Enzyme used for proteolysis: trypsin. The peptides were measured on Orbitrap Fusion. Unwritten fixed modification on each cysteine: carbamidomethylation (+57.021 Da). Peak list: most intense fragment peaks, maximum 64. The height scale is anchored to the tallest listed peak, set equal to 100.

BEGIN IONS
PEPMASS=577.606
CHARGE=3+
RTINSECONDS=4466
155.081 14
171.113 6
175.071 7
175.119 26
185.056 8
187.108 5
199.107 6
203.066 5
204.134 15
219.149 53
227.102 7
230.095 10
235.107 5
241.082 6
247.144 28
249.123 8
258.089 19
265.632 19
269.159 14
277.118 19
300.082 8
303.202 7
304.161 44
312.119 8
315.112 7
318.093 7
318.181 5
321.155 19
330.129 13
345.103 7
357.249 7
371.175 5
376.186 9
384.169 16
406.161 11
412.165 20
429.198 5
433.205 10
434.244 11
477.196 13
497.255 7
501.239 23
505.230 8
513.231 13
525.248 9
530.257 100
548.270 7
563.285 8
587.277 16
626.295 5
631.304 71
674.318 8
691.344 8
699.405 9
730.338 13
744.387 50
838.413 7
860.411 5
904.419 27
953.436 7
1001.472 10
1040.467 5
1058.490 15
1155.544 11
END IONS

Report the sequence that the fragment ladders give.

From precursor m/z 577.606 and charge 3+, the neutral mass comes to 1729.796 Da.

y ions read from the C-terminal end; the starting point is water plus a proton (19.018):
y1 175.119: +156.101 = R
y2 304.161: +129.042 = E
y3 433.205: +129.044 = E
y4 530.257: +97.052 = P
y5 631.304: +101.047 = T
y6 744.387: +113.083 = L/I
y7 904.419: +160.032 = C(+57.02)
y8 1001.472: +97.053 = P
y9 1058.490: +57.018 = G
y10 1155.544: +97.054 = P
Subtracting the last y ion from MH+: 575.26 = a stretch that the mass alone does not identify

b ladder from the N-terminus, baseline proton = 1.007:
b2 247.144: +246.137 = maybe F + V; order not shown
b3 376.186: +129.042 = E
b4 505.230: +129.044 = E
b(n) 730.338: +225.108 = maybe P + Q; order not shown

Between the cleavages of b 505.230 and y 1155.544, by the precursor mass: 71.04 = A

The steps fix [246.137]EEAPGPCLTPEER, where a mass stands for residues that they leave open. L stands for leucine or isoleucine, which have the same mass.

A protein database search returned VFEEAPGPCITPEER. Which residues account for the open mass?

246.137 = VF (calculated 246.137)
Its calculated mass is 1729.798 Da, and the precursor gives 1729.796.

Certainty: near certain
Ions assigned:
155.081 internal PG
171.113 internal TP-CO
175.119 y1
199.107 internal TP
219.149 a2
227.102 internal PE
230.095 internal PC-CO
247.144 b2
249.123 internal FE-CO
258.089 internal PC
265.632 y4^2
277.118 internal FE
304.161 y2
312.119 internal EEA-H2O
315.112 internal GPC
330.129 internal EEA
371.175 internal PCI
376.186 b3
406.161 internal FEE
412.165 internal PGPC
433.205 y3
477.196 internal FEEA
501.239 y8^2
505.230 b4
513.231 y4-NH3
525.248 internal PGPCI
530.257 y4
626.295 internal PGPCIT
631.304 y5
730.338 b7
744.387 y6
904.419 y7
1001.472 y8
1058.490 y9
1155.544 y10